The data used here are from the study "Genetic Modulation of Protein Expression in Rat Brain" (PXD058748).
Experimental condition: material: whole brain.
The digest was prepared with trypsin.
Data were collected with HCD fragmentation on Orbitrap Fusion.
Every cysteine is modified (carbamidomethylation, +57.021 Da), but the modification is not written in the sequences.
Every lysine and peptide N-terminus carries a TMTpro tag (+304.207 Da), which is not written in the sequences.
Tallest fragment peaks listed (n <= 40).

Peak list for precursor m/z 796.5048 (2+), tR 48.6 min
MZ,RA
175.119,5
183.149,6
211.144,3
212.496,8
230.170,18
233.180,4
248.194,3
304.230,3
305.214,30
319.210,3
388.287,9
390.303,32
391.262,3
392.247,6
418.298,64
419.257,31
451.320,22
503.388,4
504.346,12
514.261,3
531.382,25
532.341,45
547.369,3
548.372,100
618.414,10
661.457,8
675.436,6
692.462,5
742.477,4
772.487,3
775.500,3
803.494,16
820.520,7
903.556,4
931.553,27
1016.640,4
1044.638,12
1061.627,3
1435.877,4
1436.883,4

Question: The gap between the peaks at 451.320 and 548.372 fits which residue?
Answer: Here the gap is 97.052, a match for proline (P) with its residue mass of 97.053.

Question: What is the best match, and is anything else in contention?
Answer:
#1 IISGQQLPK [0.99]

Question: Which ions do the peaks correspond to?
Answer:
- 451.320: y1
- 548.372: y2
- 661.457: y3
- 1061.627: y7
- 418.298: b1
- 531.382: b2
- 618.414: b3
- 675.436: b4
- 803.494: b5
- 931.553: b6
- 1044.638: b7
- 772.487: y4-17
- 390.303: a1
- 503.388: a2
- 775.500: a5
- 903.556: a6
- 1016.640: a7
- 183.149: int LP-28
- 211.144: int LP
- 305.214: tag ion

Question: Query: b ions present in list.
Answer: b1, b2, b3, b4, b5, b6 and b7.

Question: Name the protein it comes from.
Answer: 1-phosphatidylinositol 4,5-bisphosphate phosphodiesterase delta-1 (Plcd1, P10688), residues 635 to 643; number of other genes with the same peptide: 1.

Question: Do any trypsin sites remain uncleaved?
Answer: No, none.